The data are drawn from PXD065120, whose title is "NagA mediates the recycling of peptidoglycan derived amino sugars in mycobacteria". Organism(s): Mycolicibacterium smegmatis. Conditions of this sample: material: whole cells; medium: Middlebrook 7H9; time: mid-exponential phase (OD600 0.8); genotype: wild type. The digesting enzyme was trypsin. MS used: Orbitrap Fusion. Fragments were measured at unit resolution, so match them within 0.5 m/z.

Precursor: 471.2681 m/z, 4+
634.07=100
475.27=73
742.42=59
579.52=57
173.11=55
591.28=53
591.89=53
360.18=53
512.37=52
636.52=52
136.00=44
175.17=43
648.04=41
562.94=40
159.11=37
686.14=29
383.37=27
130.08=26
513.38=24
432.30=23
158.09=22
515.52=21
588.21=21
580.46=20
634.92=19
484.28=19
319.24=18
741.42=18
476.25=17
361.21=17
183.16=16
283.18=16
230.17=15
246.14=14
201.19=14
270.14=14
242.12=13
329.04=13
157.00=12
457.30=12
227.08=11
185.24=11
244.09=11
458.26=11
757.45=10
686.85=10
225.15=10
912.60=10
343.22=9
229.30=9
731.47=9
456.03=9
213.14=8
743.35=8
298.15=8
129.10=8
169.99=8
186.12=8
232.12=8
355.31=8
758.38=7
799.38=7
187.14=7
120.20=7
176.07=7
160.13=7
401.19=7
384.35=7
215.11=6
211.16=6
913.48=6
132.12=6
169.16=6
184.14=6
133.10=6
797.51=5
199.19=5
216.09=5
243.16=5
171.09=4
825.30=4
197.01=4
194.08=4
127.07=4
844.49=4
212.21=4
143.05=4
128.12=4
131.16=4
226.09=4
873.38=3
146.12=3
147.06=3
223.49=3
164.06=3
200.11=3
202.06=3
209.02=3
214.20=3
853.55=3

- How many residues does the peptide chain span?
  Residues: 16.

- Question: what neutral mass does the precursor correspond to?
  Take the m/z, subtract 1.00728, multiply what remains by 4, and you get 1881.043 Da.

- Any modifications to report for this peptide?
  No, nothing to report.

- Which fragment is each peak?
  y(4) = 475.27, b(10)++ = 591.28, y(3) = 360.18, b(4) = 512.37, y(11)++ = 636.52, y(1) = 175.17, b(11)++ = 648.04, b(9)++ = 562.94, y(12)++ = 686.14, b(3) = 383.37, b(4) 13C = 513.38, y(1)-NH3 = 158.09, y(9)++ = 515.52, y(5) = 588.21, y(7)-NH3 or y(13)-H2O++ = 741.42, y(4) 13C = 476.25, y(3) 13C = 361.21, y(2) = 246.14, b(2) = 270.14, y(4)-H2O = 457.30, y(3)-NH3 = 343.22, a(3) = 355.31, b(3) 13C = 384.35, b(7) = 853.55

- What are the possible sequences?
  1. RILEVIERDGLLDNAR: 99%

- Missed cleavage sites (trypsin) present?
  Yes; the enzyme missed 2, after R1 and R8.

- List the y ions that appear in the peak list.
  y1, y2, y3, y4, y5, y9, y11 and y12.

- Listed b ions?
  b2, b3, b4, b7, b9, b10 and b11.

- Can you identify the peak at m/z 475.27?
  It is y(4) at m/z 475.27: the last 4 residues (DNAR), charge 1+.